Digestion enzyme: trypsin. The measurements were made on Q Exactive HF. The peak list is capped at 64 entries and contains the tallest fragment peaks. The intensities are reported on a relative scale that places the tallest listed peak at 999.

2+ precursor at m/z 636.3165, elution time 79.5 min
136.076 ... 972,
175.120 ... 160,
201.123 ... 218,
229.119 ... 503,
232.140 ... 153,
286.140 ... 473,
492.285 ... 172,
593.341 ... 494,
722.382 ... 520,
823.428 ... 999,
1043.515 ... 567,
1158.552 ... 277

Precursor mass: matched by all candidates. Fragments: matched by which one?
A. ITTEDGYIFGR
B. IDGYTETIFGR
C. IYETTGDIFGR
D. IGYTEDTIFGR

Answer: B (IDGYTETIFGR). The number of matched b and y ions is 4 for A, 10 for B, 4 for C and 5 for D.

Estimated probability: 99%
Fragment assignments:
823.43: y7
136.08: immonium Y
1043.52: y9
722.38: y6
229.12: b2
593.34: y5
286.14: b3
1158.55: y10
201.12: a2
492.29: y4
175.12: y1
232.14: y2